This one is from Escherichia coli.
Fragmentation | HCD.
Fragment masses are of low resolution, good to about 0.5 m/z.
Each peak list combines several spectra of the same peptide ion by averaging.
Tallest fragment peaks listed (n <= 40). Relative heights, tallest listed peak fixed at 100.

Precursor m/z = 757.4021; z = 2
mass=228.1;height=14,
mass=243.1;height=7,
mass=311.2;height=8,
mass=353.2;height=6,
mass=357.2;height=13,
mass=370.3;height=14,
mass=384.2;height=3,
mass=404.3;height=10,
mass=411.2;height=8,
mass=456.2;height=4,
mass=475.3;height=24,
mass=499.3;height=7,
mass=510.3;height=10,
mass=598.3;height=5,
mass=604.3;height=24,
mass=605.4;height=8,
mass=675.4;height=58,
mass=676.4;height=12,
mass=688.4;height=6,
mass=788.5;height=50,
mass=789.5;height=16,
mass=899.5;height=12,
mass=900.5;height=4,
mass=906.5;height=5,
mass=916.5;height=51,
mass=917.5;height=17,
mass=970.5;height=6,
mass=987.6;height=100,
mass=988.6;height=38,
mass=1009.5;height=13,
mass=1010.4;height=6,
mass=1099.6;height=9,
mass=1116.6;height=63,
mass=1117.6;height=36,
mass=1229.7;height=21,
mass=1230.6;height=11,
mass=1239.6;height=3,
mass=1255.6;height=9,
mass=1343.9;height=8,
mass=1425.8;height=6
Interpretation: VANLEAQLAEAQTR
Assignment confidence: 0.99
Formula: C63H108N20O23 | Matched intensity: 85% | Backbone bonds with an ion: 10 of 13 | Protein match: Protein GrpE (grpE, P09372) | Taxon: Escherichia coli
Annotated peaks:
  987.6 y9
  1116.6 y10
  675.4 y6
  916.5 y8
  788.5 y7
  988.6 y9 M+1
  1117.6 y10 M+1
  475.3 y4
  604.3 y5
  1229.7 y11
  917.5 y8 M+1
  789.5 y7 M+1
  370.3 a4
  676.4 y6 M+1
  899.5 y8-NH3
  1230.6 y11 M+1
  404.3 y3
  510.3 b5-NH3
  1099.6 y10-NH3
  605.4 y5 M+1
  1343.9 y12
  499.3 a5
  970.5 y9-NH3
  598.3 b6
  900.5 y8-NH3 M+1